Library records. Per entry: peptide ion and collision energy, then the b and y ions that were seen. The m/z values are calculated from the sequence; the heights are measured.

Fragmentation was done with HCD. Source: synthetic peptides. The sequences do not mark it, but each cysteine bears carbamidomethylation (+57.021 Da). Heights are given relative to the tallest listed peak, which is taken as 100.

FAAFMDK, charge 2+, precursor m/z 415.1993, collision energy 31
147.113 34 y1
219.113 100 b2
262.140 95 y2
270.628 1 y4++
290.150 40 b3
393.180 80 y3
540.249 47 y4
611.286 94 y5
682.323 73 y6

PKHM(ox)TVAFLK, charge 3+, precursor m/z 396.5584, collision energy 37
147.113 100 y1
182.111 3 b3++
226.155 28 b2
260.197 63 y2
306.152 3 b5++
355.686 7 b6++
363.214 12 b3
391.205 6 b7++
407.265 21 y3
478.302 34 y4
481.760 3 y8++
510.249 2 b4
577.371 10 y5
678.419 5 y6
781.403 6 b7

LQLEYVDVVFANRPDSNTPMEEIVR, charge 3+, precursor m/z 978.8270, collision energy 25
175.119 4 y1
242.150 100 b2
355.234 27 b3
387.271 1 y3
437.229 1 y7++
484.277 19 b4
516.314 2 y4
645.357 1 y5
647.340 12 b5
694.330 2 y12++
746.408 10 b6
772.380 5 y13++
774.414 2 b13++
829.402 12 y14++
861.435 5 b7
864.920 19 y15++
873.450 7 y7
938.455 38 y16++
960.504 7 b8
974.498 2 y8
987.989 40 y17++
1037.523 19 y18++
1059.572 4 b9
1095.036 52 y19++
1144.571 44 y20++
1145.562 26 b20++
1175.573 7 y10
1206.641 2 b10
1226.102 51 y21++
1290.599 41 y11
1290.624 41 y22++
1347.166 76 y23++
1387.652 2 y12

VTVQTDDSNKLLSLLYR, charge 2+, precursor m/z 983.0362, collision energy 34
175.119 44 y1
201.123 85 b2
300.192 5 b3
338.182 30 y2
428.250 12 b4
451.266 42 y3
529.298 4 b5
564.350 29 y4
603.864 8 y10++
651.382 96 y5
661.377 10 y11++
718.891 8 y12++
759.352 5 b7
764.466 100 y6
769.415 28 y13++
833.444 30 y14++
877.551 93 y7
882.978 45 y15++
933.502 23 y16++
960.427 2 b9
1005.646 38 y8
1088.522 3 b10
1119.688 31 y9
1201.606 9 b11
1206.720 74 y10
1314.690 6 b12
1321.747 53 y11
1401.722 2 b13
1436.774 66 y12
1537.822 99 y13
1665.881 26 y14
1764.949 8 y15